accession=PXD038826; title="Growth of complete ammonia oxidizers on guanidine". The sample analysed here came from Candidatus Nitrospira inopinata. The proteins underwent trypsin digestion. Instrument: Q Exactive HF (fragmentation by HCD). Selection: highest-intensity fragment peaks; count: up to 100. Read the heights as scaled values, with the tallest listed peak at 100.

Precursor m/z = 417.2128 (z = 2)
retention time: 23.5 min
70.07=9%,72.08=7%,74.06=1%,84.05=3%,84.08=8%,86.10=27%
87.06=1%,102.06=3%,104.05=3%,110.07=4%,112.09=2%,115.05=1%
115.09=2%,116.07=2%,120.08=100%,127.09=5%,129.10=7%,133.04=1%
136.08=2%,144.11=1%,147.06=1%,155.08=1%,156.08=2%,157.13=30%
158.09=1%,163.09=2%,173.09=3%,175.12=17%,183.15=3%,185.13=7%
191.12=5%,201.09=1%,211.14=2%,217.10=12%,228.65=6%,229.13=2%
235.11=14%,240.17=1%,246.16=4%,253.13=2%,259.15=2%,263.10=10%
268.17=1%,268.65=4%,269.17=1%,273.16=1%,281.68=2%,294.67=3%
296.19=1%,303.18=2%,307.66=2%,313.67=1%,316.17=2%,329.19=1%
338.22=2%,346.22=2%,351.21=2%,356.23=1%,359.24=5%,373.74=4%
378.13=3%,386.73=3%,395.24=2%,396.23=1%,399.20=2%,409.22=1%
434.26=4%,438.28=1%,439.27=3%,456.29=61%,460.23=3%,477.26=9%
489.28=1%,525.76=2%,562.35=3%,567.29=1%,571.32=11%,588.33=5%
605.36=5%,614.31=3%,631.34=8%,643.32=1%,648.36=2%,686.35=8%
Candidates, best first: {"FDDPIAR": 0.99}
Theoretical neutral mass: 832.4079 Da
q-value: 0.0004
Precursor neutral mass: 832.411 Da
Fragment matches:
ion	m/z
Imm-F	120.08
y4	456.29
internal IA-CO	157.13
Imm-L/I	86.10
y1	175.12
a2	235.11
y5	571.32
b2	263.10
Imm-P	70.07
y6	686.35
internal IA	185.13
y4 2+	228.65
y3	359.24
y2	246.16
b3	378.13
internal PI-CO	183.15
y4-NH3	439.27
Imm-R-NH3	112.09
y2-NH3	229.13
internal PI	211.14
y1-NH3	158.09
y4-H2O	438.28